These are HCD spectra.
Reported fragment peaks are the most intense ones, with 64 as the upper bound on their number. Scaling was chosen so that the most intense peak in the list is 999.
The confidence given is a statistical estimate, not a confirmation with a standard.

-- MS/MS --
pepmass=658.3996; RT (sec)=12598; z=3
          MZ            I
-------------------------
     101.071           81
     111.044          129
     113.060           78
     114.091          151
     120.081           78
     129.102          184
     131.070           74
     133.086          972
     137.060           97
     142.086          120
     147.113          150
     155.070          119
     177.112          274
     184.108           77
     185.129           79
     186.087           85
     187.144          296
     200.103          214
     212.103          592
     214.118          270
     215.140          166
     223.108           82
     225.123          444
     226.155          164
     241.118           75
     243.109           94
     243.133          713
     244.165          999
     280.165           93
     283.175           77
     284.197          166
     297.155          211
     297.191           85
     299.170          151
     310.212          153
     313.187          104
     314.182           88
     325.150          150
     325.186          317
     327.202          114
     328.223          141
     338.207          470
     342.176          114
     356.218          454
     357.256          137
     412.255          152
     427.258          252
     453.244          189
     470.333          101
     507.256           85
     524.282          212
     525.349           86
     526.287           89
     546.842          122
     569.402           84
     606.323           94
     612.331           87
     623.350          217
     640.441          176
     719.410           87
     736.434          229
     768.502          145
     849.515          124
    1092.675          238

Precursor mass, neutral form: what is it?
1972.177 Da, from (m/z − 1.00728) × 3.

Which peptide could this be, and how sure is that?
(ac)-VTIAQGGVLPNIQAVLLPK (99%)

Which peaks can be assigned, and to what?
| m/z | ion |
|---|---|
| 244.165 | y2 |
| 243.133 | b2 |
| 212.103 | internal-PN |
| 338.207 | b3-H2O |
| 356.218 | b3 |
| 225.123 | b2-H2O |
| 325.186 | internal-LPN |
| 214.118 | internal-GGV |
| 427.258 | b4 |
| 1092.675 | y10 |
| 623.350 | internal-PNIQAV |
| 200.103 | internal-AQ |
| 524.282 | internal-PNIQA |
| 453.244 | internal-PNIQ |
| 129.102 | y1-H2O |
| 640.441 | y6 |
| 284.197 | internal-AVL |
| 215.140 | a2 |
| 226.155 | y2-H2O |
| 310.212 | internal-VLP |
| 412.255 | internal-IQAV |
| 299.170 | internal-QAV |
| 114.091 | a1 |
| 147.113 | y1 |
| 768.502 | y7 |
| 328.223 | a3 |
| 546.842 | y10++ |
| 142.086 | b1 |
| 342.176 | internal-QGGV |
| 327.202 | internal-GGVL |
| 313.187 | internal-IAQ |
| 470.333 | y4 |
| 243.109 | internal-QGG |
| 612.331 | b6 |
| 186.087 | internal-QG |
| 569.402 | y5 |
| 101.071 | imm(Q) |
| 185.129 | internal-IA |
| 184.108 | internal-PN-CO |